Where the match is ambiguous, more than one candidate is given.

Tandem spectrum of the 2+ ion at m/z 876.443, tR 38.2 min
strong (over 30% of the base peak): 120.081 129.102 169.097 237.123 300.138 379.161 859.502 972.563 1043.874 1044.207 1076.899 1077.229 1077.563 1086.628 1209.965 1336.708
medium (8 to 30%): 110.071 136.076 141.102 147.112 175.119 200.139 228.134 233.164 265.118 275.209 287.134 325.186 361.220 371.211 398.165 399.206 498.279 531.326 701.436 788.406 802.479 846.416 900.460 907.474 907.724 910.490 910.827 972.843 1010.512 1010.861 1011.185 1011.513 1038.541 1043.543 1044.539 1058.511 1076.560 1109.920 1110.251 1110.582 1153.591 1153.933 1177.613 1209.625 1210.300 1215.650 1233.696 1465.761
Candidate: GGATECFNLGTGLGLSVR (confidence 99%)
Modifications: none
Elemental formula: C74H122N22O25S
Organism: Akkermansia muciniphila
Neutral mass: 1750.871 Da
Order taken from the database: G1-T4, N8-L9, G12-L13, G14-L15, S16-V17
Annotated peaks: 120.08 imm F, 175.12 y1, 228.13 internal GLG, 287.13 b4, 361.22 y3, 398.17 b5-H2O, 531.33 y5, 701.44 y7, 802.48 y8, 859.50 y9, 1086.63 y11, 1233.70 y12, 1336.71 y13, 1465.76 y14

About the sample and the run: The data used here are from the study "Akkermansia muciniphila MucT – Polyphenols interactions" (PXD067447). Organism: Akkermansia muciniphila ATCC BAA-835. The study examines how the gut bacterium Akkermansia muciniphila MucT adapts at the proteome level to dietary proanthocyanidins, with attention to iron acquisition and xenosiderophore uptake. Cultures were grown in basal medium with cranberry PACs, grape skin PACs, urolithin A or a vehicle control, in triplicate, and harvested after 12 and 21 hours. Digestion of the proteins employed trypsin. MS instrument: Orbitrap Exploris 480 | fragmentation: HCD.